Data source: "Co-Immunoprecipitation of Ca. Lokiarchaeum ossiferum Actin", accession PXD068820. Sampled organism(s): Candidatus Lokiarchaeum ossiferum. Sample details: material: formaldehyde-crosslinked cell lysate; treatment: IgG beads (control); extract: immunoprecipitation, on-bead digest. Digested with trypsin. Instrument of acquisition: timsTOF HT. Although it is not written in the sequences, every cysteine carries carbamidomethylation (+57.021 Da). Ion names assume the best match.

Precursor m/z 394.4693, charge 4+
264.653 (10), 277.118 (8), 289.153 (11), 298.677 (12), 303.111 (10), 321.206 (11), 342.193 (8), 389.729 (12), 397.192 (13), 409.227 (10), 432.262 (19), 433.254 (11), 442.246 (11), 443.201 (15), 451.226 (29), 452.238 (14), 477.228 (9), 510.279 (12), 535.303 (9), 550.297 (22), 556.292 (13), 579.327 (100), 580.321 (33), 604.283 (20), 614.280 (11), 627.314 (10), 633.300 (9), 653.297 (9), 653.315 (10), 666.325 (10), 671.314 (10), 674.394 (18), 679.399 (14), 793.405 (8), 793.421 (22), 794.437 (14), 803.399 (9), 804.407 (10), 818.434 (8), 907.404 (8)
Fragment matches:
432.26 → y3 +ERK
579.33 → y4 +F
793.42 → y6 +DV
443.20 → int. GHTF
Peptide candidates:
  IIGHTFIDVFERK [probable, 90%]
PTMs: none
Chemical formula: C74H115N19O19
Theoretical neutral mass: 1573.8617 Da
Error: -8.6 ppm
Bonds covered: 3 of 12
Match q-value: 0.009
Taxon: Candidatus Lokiarchaeum
Order not shown by the fragments: I1-I7, D8-V9, E11-K13